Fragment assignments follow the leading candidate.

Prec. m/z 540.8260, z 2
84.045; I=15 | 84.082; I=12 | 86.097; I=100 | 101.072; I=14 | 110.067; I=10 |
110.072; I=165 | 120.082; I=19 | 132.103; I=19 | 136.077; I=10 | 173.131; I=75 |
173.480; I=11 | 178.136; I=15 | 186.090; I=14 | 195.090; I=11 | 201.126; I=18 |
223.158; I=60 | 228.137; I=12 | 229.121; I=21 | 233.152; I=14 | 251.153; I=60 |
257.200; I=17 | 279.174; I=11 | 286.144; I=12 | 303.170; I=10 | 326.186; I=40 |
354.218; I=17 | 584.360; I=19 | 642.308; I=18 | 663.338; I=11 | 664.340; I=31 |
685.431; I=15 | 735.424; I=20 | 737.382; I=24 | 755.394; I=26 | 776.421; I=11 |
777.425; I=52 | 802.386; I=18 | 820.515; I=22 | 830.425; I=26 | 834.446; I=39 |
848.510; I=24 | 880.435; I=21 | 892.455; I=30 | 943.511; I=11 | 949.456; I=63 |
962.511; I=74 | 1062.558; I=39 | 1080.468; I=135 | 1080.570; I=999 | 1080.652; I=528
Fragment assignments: 132.103 (y1+), 233.152 (y2+), 251.153 (b2+), 735.424 (b7+), 848.510 (b8+), 223.158 (a2+), 820.515 (a8+), 1080.652 (precursor+), 84.045 (E-H2O immonium), 84.082 (K-NH3 immonium), 86.097 (L/I immonium), 110.072 (H immonium)
Best hit: HLKEGGLLTL
Confidence: 0.90
Mods: none | Formula: C49H85N13O14 | Monoisotopic mass: 1079.6339 Da | Mass error: +3.3 ppm | Explained intensity: 34% | Bonds covered: 4 of 9 | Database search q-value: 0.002 | Protein: Dihydropteridine reductase (QDPR, P09417) | Residues the ladder does not order: H1-L2, K3-L7

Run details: Sample organism: Homo sapiens. No protease was added before measurement. The instrument was Orbitrap Fusion.